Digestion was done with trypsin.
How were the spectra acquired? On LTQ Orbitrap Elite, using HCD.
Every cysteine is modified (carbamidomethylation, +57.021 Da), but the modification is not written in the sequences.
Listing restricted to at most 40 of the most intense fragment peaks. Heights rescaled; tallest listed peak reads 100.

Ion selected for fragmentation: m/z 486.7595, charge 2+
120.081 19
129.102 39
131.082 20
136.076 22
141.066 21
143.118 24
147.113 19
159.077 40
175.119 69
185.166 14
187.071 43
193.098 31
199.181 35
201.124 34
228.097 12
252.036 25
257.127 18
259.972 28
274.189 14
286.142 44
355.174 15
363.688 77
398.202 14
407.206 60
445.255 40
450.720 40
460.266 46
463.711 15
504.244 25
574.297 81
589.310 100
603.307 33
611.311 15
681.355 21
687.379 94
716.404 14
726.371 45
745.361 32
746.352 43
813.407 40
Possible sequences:
  DAVIEAAQR (prob. 99%)
Mods: none
Formula: C40H69N13O15
Cleavages seen: 5 of 8
Residues whose order the peaks leave open: D1-A2, A6-Q8
Assigned peaks: {"y1": 175.119, "y4": 445.255, "y5": 574.297, "y6": 687.379, "b2": 187.071, "b3": 286.142, "a2": 159.077}